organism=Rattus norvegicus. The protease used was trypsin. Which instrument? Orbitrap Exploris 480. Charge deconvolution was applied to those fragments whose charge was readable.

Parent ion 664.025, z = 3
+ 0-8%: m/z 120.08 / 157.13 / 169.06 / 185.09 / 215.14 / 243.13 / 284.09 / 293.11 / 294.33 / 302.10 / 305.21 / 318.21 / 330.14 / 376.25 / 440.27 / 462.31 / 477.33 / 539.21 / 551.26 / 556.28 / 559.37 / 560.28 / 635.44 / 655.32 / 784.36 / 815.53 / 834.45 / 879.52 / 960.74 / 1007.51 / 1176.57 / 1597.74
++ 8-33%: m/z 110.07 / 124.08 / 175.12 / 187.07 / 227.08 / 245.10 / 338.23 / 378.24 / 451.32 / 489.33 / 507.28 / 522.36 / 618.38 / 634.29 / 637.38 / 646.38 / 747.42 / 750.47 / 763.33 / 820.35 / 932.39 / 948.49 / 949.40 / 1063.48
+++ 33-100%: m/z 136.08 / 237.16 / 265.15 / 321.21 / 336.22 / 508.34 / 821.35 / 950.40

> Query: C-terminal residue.
Lysine, symbol K.

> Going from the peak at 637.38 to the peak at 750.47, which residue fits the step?
Between the peaks lies a gap of 113.09, matching leucine or isoleucine (L/I), for which the residue mass is 113.08.

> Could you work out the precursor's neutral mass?
From (m/z − 1.00728) × 3 we get 1989.053 Da.

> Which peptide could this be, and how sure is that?
(tmtpro)-ALEESNYELEGK(tmtpro)
Chance of being right: 99%

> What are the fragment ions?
[(136.08, "immonium Y"), (508.34, "y(2)"), (451.32, "y(1)"), (618.38, "b(3)"), (747.42, "b(4)"), (948.49, "b(6)"), (637.38, "y(3)"), (489.33, "b(2)"), (750.47, "y(4)"), (376.25, "b(1)"), (305.21, "tag ion"), (834.45, "b(5)")]